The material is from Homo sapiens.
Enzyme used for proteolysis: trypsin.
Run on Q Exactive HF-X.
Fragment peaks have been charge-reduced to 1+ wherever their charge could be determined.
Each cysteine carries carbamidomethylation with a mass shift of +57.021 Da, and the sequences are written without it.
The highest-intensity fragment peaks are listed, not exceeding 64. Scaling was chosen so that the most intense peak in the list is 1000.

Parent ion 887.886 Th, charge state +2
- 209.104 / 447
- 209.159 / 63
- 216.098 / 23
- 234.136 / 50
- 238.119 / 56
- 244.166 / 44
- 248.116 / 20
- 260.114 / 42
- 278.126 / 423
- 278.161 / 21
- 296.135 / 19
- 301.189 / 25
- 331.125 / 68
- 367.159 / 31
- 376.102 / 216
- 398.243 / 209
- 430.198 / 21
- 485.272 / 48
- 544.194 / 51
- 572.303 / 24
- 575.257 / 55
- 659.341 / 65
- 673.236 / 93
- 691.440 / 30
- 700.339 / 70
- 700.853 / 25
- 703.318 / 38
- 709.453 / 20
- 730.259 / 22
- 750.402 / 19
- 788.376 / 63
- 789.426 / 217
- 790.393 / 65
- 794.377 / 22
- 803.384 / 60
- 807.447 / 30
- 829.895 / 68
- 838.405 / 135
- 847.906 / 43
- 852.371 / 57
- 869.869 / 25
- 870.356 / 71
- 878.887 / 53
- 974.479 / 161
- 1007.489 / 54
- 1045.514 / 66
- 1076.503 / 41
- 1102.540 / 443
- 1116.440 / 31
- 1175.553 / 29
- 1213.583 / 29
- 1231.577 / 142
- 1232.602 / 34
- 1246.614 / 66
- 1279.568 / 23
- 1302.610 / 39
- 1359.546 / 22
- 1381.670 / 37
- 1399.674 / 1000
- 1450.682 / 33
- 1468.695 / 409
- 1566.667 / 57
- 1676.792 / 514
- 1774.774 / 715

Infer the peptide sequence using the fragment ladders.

Precursor record: m/z 887.886 | charge 2+ | neutral mass 1773.757 Da.

For the y series, read from the C-terminus and start from water plus a proton (19.018):
y2 244.166: +225.148 = a gap that may be K + P (this step gives no order)
y3 301.189: +57.023 = G
y4 398.243: +97.054 = P
y5 485.272: +87.029 = S
y6 572.303: +87.031 = S
y7 659.341: +87.038 = S
y8 788.376: +129.035 = E
y10 974.479: +186.103 = a gap that may be S + V (this step gives no order)
y11 1045.514: +71.035 = A
y12 1102.540: +57.026 = G
y13 1231.577: +129.037 = E
y14 1302.610: +71.033 = A
y15 1399.674: +97.064 = P
y16 1566.667: +166.993 = S(+79.97)
Going from the last y ion to the whole peptide (MH+): 208.10 = a gap that may be A + H (this step gives no order)

b series, N-terminal end first, starting from the mass of a proton (1.007):
b2 209.104: +208.097 = a gap that may be A + H (this step gives no order)
b3 376.102: +166.998 = S(+79.97)
b5 544.194: +168.092 = a gap that may be A + P (this step gives no order)
b6 673.236: +129.042 = E
b7 730.259: +57.023 = G
b? 1116.440: +386.181 = a gap, left open

Reading, N- to C-terminus: [208.097]S[Phospho]PAEGA[186.103]ESSSPG[225.148] (unresolved stretches are given as masses).

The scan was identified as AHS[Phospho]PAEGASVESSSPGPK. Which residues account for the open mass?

- AH: calculated 208.096, observed 208.097
- SV: calculated 186.100, observed 186.103
- PK: calculated 225.148, observed 225.148
Peptide mass: 1773.757 Da (calculated).

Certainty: almost certain
Ion assignments:
mz,ion
244.166,y2 +PK
301.189,y3 +G
398.243,y4 +P
485.272,y5 +S
572.303,y6 +S
659.341,y7 +S
788.376,y8 +E
974.479,y10 +SV
1045.514,y11 +A
1102.540,y12 +G
1231.577,y13 +E
1302.610,y14 +A
1399.674,y15 +P
700.339,y15²⁺
1566.667,y16 +S[Phospho]
852.371,y17²⁺ +H
209.104,b2 +AH
376.102,b3 +S[Phospho]
544.194,b5 +PA
673.236,b6 +E
730.259,b7 +G
1116.440,b11
1213.583,y13-H2O
1381.670,y15-H2O
1468.695,y16-H3PO4
803.384,y17-H3PO4²⁺
278.126,b3-H3PO4
575.257,b6-H3PO4
703.318,b8-H3PO4
1279.568,b14-H3PO4
878.887,prec-H2O²⁺
1774.774,prec
216.098,internal-GAS